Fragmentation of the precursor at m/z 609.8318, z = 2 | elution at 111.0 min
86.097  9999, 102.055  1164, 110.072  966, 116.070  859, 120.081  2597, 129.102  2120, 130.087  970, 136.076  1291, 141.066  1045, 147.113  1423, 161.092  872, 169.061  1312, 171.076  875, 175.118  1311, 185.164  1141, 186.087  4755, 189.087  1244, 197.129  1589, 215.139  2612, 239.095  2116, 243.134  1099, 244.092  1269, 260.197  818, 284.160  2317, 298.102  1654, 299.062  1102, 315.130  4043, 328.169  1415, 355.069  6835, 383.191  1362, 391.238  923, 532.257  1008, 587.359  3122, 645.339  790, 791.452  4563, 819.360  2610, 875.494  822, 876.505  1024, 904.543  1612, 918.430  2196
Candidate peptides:
1) ANEIGFPVMIK (confidence 99%)
Chemical formula: C56H91N13O15S
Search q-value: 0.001
Precursor neutral mass: 1217.649 Da
Peptide ends: one end was not made by the enzyme
Peak annotations: L/I immonium (86.097); b2 (186.087); y7 (791.452); b3 (315.130); y5 (587.359); internal-EI-CO (215.139); F immonium (120.081); y1-H2O (129.102); b3-NH3 (298.102); internal-PV (197.129); y1 (147.113); internal-PVM (328.169); b2-NH3 (169.061); internal-NE (244.092); E immonium (102.055); internal-EI (243.134); y1-NH3 (130.087); y3 (391.238); y2 (260.197)

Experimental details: The sample material stems from Arabidopsis thaliana. Conditions of this sample: material: seedlings; time: 8 days growth, 6 h biotin labelling; medium: liquid medium; extract: streptavidin-purified biotinylated proteins, on-bead trypsin digest. Proteolysis: trypsin. Note that the instrument was Q Exactive Plus.